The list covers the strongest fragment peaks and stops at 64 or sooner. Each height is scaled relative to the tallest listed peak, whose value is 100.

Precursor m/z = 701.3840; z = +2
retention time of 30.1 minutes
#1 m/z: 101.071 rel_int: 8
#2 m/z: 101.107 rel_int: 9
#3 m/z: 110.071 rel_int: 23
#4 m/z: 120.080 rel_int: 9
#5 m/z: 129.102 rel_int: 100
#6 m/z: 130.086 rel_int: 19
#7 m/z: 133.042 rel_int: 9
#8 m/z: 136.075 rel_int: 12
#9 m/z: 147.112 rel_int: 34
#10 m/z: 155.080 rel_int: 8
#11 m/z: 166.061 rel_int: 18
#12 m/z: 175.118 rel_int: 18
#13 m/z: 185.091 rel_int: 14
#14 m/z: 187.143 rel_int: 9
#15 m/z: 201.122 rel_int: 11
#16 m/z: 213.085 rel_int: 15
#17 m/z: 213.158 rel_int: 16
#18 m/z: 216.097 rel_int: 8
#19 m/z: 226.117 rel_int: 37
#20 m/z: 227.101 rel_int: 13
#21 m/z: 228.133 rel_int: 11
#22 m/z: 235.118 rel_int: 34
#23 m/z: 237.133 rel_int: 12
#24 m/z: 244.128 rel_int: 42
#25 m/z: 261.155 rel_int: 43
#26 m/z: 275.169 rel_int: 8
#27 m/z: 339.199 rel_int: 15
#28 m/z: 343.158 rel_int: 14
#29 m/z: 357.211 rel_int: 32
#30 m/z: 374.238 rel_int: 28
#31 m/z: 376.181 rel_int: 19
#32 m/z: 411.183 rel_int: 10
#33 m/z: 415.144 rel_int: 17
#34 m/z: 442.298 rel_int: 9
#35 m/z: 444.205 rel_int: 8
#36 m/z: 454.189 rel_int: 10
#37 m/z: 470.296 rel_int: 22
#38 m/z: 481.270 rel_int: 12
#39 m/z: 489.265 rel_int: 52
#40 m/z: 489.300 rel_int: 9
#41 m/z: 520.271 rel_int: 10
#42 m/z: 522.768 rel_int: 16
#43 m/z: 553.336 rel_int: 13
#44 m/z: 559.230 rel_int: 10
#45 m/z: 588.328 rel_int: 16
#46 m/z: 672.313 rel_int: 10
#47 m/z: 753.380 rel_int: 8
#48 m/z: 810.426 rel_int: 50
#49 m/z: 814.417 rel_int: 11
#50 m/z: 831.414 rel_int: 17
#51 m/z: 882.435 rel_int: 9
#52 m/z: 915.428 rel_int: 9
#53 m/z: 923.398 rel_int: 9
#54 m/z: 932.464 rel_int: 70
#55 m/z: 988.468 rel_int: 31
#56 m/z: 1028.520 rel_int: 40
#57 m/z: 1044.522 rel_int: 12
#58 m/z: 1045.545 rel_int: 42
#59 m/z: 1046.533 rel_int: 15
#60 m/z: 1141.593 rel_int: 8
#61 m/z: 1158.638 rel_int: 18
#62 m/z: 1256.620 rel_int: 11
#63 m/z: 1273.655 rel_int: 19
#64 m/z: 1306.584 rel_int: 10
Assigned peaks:
147.11 y1 +K
261.16 y2 +N
374.24 y3 +L
489.27 y4 +D
588.33 y5 +V
831.41 y7 +NE
932.46 y8 +T
1045.55 y9 +I
1158.64 y10 +I
1273.66 y11 +D
244.13 b2 +KD
357.21 b3 +I
470.30 b4 +I
1028.52 b9
1141.59 b10 +L
129.10 y1-H2O
130.09 y1-NH3
915.43 y8-NH3
1256.62 y11-NH3
226.12 b2-H2O
227.10 b2-NH3
339.20 b3-H2O
553.34 b5-H2O
101.11 a1
442.30 a4
216.10 TN internal
228.13 LN internal
343.16 NEV internal
444.21 TNEV internal
Suggested sequence: KDIITNEVDLNK (0.99)
Modifications: none
Precursor mass error: +1.7 ppm
Bond coverage: 10 of 11
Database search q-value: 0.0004
Order not shown by the fragments: N6-E7

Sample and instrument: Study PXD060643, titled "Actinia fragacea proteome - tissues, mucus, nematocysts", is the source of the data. The sample originates from Actinia fragacea. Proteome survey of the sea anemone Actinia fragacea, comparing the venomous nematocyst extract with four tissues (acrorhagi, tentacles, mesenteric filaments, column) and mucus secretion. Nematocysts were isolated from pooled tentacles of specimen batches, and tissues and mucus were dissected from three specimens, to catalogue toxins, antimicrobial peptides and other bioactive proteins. Sample details: extract: SDT buffer protein extract, trypsin digest. The peptides result from digestion with trypsin. For these measurements the instrument was Q Exactive HF.